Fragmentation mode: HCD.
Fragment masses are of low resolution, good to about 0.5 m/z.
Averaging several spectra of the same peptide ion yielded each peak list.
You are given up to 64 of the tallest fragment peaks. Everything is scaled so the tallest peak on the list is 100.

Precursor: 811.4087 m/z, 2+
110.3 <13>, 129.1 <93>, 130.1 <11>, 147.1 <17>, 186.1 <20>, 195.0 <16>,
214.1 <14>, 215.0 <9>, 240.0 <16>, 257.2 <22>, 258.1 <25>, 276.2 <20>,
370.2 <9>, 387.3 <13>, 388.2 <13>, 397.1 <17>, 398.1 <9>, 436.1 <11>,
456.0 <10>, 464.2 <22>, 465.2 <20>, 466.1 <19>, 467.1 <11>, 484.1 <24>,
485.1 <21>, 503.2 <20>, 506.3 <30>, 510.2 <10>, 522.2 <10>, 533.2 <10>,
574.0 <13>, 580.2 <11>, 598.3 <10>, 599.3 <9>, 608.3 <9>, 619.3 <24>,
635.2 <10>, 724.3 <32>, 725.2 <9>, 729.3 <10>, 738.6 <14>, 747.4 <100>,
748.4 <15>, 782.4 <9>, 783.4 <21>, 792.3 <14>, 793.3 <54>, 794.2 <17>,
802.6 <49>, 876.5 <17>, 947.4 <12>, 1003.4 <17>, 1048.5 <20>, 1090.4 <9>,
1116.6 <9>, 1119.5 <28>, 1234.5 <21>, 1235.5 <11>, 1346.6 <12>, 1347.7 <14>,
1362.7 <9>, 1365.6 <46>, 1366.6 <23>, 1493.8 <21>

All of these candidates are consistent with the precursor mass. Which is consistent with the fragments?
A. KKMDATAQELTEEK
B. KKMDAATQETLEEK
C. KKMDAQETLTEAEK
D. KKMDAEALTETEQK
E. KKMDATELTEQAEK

Select A (KKMDATAQELTEEK).

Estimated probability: 0.99
Peak identities:
129.1: y1-H2O
147.1: y1
257.2: b2
258.1: y2-H2O
276.2: y2
370.2: b3-H2O
388.2: b3
503.2: b4
506.3: y4
619.3: y5
729.3: b7-NH3
747.4: y13++
802.6: p-H2O++
876.5: y7
947.4: y8
1003.4: b9
1048.5: y9
1116.6: b10
1119.5: y10
1234.5: y11
1235.5: y11 isotope
1346.6: b12
1365.6: y12
1366.6: y12 isotope
1493.8: y13